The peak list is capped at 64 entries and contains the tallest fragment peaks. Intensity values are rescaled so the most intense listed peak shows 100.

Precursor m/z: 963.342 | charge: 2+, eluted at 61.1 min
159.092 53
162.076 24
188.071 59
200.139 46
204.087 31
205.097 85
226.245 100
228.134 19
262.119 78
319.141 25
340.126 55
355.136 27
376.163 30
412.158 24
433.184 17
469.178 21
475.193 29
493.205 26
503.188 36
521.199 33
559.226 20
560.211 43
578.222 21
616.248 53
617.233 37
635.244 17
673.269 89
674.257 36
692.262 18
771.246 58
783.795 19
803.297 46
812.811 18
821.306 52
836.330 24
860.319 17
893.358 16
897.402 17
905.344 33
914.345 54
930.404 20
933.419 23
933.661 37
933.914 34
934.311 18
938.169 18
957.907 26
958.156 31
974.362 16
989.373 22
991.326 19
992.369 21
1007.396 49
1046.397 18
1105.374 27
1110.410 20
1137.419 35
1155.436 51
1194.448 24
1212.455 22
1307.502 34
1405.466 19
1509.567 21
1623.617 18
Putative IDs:
1. EGGGGYGGGEGGGYGGS[Phospho]GGGGGW	high, 99%
Modified residues: phosphorylation on S17; Formula: C76H101N24O34P; Calculated mass: 1924.6650 Da; Share of listed intensity explained: 65%; Measured neutral mass: 1924.669 Da; Order not shown by the fragments: E1-Y6, G16-G18
Annotation: 159.092 is Imm-W | 205.097 is y1+ | 262.119 is y2+ | 319.141 is y3+ | 340.126 is b5-H2O+ | 376.163 is y4+ | 433.184 is y5+ | 493.205 is a6+ | 503.188 is b6-H2O+ | 521.199 is b6+ | 559.226 is y7-H3PO4+ | 560.211 is b7-H2O+ | 578.222 is b7+ | 616.248 is y8-H3PO4+ | 617.233 is b8-H2O+ | 635.244 is b8+ | 673.269 is y9-H3PO4+ | 674.257 is b9-H2O+ | 692.262 is b9+ | 771.246 is y9+ | 803.297 is b10-H2O+ | 821.306 is b10+ | 836.330 is y10-H3PO4+ | 860.319 is b11-H2O+ | 893.358 is y11-H3PO4+ | 914.345 is prec-H3PO4++ | 934.311 is y10+ | 974.362 is b13-H2O+ | 991.326 is y11+ | 992.369 is b13+ | 1007.396 is y13-H3PO4+ | 1105.374 is y13+ | 1137.419 is b14-H2O+ | 1155.436 is b14+ | 1194.448 is b15-H2O+ | 1212.455 is b15+ | 1307.502 is y17-H3PO4+ | 1509.567 is b20-H3PO4+ | 1623.617 is b22-H3PO4+

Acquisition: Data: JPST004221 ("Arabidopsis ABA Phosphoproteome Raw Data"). Source species: Arabidopsis thaliana. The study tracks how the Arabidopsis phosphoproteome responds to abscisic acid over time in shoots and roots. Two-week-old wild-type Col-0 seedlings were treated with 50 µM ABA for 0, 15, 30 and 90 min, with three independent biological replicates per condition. Peptides were generated by digestion with trypsin. The peptide ions were fragmented by HCD; the mass spectrometer was Q Exactive.